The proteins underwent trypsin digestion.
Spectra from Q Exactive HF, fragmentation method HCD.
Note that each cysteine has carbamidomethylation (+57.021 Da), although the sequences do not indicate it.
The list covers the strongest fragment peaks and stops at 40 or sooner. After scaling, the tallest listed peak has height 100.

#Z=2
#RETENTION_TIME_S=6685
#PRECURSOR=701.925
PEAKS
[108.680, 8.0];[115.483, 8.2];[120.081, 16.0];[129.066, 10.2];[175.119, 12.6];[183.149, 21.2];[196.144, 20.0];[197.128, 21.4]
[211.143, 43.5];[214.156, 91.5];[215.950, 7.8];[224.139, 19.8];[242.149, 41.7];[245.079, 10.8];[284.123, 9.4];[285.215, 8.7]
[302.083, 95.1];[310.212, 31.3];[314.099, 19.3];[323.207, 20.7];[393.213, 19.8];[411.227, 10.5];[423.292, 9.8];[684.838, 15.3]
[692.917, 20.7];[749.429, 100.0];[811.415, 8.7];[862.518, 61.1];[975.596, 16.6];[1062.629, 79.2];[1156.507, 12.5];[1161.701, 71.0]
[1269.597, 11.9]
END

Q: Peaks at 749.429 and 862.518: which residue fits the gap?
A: The step is 113.089; leucine or isoleucine (L/I) has residue mass 113.084 and matches it.

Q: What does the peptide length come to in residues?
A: Number of residues: 12.

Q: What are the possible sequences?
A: QIVSLIGQYILR (confident, 99%)

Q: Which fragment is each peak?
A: y1 (175.119) | a2 (214.156) | b2-18 (224.139) | b2 (242.149) | b3-18 (323.207) | b4-17 (411.227) | p-18^2 (692.917) | y6 (749.429) | y7 (862.518) | y8 (975.596) | y9 (1062.629) | y10 (1161.701)

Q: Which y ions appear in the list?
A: y1, y6, y7, y8, y9 and y10.

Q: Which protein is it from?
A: Acyltransferase (BSQ49_05515, A0A3Q8CK81, Liquorilactobacillus hordei), residues 259 to 270.